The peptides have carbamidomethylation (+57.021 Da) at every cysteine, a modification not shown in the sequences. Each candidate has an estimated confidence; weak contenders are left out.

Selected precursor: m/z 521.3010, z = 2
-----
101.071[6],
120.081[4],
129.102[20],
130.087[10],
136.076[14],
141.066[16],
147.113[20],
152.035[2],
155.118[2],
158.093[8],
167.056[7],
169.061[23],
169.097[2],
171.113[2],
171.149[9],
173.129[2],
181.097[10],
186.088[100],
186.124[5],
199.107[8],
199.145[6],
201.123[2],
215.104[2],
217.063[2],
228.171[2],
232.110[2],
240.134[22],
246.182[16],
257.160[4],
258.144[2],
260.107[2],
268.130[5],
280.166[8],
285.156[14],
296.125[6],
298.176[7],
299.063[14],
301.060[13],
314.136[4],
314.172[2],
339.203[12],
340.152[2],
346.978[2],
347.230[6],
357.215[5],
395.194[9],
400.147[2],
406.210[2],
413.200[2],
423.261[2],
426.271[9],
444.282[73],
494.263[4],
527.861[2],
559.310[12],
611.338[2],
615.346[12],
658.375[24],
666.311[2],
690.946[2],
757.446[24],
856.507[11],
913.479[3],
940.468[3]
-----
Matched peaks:
y1 +K 147.113
y2 +V 246.182
y3 +T 347.230
y4 +P 444.282
y5 +D 559.310
y6 +V 658.375
y7 +V 757.446
y8 +V 856.507
b2 +AN 186.088
b3 +V 285.156
y1-18 129.102
y1-17 130.087
y2-18 228.171
y4-18 426.271
b2-17 169.061
b3-17 268.130
a2 158.093
a3 257.160
int PT-28 171.113
int VV-28 171.149
int TV-28 173.129
int PT-18 181.097
int PT 199.107
int VV 199.145
int TV 201.123
int VD 215.104
int PTV-18 280.166
int DPT-18 296.125
int PTV 298.176
int DPT 314.136
int VVD 314.172
Sequence: ANVVVDPTVK
Est. probability: 99%
Next best: none in contention
Modified residues: none; Molecular formula: C46H80N12O15; Mass error: +0.8 ppm; Intensity explained: 71%; Cleavages seen: 8 of 9; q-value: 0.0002; From protein: Serine hydroxymethyltransferase (glyA, S6A353); Residues the ladder does not order: A1-N2

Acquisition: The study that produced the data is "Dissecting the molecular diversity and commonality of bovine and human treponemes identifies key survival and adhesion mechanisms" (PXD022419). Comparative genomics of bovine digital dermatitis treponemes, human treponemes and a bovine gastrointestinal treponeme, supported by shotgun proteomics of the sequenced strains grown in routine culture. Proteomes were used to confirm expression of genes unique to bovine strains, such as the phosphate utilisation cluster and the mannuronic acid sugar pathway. Sample details: organism: Treponema pedis; material: cell pellet. Digest: trypsin. Acquired on Q Exactive.